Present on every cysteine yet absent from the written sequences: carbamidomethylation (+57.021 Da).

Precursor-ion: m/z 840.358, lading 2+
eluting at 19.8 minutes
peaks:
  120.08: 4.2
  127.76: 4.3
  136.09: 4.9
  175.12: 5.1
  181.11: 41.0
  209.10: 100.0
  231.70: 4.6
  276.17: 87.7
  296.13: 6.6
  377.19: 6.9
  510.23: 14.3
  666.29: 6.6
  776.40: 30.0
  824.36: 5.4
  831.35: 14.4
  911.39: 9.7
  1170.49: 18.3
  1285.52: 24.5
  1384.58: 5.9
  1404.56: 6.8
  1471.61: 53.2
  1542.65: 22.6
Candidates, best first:
  HASVDMQSSASMGDTR	near certain
Mods: none | Intensity explained: 90% | Bonds covered: 10 of 15 | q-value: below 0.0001 | From protein: Alpha-2-macroglobulin (MXAN_2974, Q1D840) | Position in protein: 1122-1137 | Precursor neutral mass: 1678.701 Da | Stretches of unproven order: M6-Q7, S9-A10, S11-D14
Ion assignments:
ion	m/z
y1	175.12
a2	181.11
b2	209.10
y2	276.17
b3	296.13
b4-H2O	377.19
b5	510.23
y6	666.29
y8	824.36
prec-H2O++	831.35
y9	911.39
y11	1170.49
y12	1285.52
y13	1384.58
b14	1404.56
y14	1471.61
y15	1542.65

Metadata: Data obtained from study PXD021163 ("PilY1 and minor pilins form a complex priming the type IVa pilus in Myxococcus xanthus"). The sample derives from Myxococcus xanthus DK 1622. Experimental condition: strain: DK1622 derivative. The digesting enzyme was trypsin. Tandem mass spectra were obtained on Q Exactive.